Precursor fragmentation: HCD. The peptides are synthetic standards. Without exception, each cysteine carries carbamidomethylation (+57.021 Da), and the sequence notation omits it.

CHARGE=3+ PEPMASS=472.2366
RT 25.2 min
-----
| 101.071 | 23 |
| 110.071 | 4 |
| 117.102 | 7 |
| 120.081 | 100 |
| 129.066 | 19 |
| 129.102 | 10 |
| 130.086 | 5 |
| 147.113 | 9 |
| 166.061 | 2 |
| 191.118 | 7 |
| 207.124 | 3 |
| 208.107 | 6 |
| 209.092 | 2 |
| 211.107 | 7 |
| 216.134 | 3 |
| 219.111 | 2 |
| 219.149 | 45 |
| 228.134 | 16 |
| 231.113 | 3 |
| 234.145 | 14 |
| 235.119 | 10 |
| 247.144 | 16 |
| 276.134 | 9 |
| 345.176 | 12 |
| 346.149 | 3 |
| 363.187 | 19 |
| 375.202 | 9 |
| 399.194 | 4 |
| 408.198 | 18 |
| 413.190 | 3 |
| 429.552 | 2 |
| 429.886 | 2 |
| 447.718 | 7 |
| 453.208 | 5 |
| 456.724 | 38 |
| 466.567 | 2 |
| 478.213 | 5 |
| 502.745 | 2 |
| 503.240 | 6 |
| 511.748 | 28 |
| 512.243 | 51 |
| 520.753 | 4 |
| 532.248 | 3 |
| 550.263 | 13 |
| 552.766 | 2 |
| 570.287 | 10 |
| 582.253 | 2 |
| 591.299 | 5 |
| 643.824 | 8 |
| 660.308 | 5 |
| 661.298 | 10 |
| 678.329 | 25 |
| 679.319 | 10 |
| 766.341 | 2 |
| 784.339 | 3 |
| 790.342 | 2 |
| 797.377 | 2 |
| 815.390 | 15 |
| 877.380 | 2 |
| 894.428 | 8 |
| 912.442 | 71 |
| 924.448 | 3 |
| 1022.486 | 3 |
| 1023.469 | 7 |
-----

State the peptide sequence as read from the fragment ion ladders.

Precursor at m/z 472.2366 and 3+, hence neutral mass 1413.688 Da.

For the y series, read from the C-terminus and start from water plus a proton (19.018):
y1 147.113: +128.095 = K
y2 234.145: +87.032 = S
y3 363.187: +129.042 = E
y4 478.213: +115.026 = D
y5 591.299: +113.086 = L/I
y6 678.329: +87.030 = S
y7 815.390: +137.061 = H
y8 912.442: +97.052 = P
The whole peptide (MH+) lies 502.25 above the last y ion, matching a stretch that the mass alone does not identify

b ions: N-terminus first, starting mass one proton (1.007):
b? 129.066: +128.059 = a gap that could be Q, or A + G
b? 276.134: +147.068 = F
b? 375.202: +99.068 = V

The complement of y 912.442 lies 128.06 from b 375.202: Q

Together the steps give [gap 128.059]FVQPHSLDESK, with each open stretch written as its mass. L is written for L/I.

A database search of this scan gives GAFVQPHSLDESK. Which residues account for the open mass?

128.059 Da is GA, whose residues add up to 128.059.
Its calculated mass is 1413.689 Da, and the precursor gives 1413.688.

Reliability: 99%
Ion assignments:
a2+ 101.071
Imm-H 110.071
Imm-F 120.081
b2+ 129.066
y1-H2O+ 129.102
y1-NH3+ 130.086
y1+ 147.113
internal AF-CO 191.118
internal PH-CO 207.124
y2-H2O+ 216.134
internal AF 219.111
internal FV-CO 219.149
internal VQ 228.134
y2+ 234.145
internal PH 235.119
internal FV 247.144
b3+ 276.134
y3-H2O+ 345.176
y3+ 363.187
b4+ 375.202
y7-H2O++ 399.194
y7++ 408.198
y11+++ 429.552
y11+++ 13C 429.886
y8-H2O++ 447.718
internal HSLD 453.208
y8++ 456.724
y4+ 478.213
y9-H2O++ 511.748
y9-NH3++ 512.243
y9++ 520.753
internal PHSLD 550.263
y10++ 570.287
y5+ 591.299
y11++ 643.824
y6-NH3+ 661.298
y6+ 678.329
y7-H2O+ 797.377
y7+ 815.390
y8-H2O+ 894.428
y8+ 912.442
y9-H2O+ 1022.486
y9-NH3+ 1023.469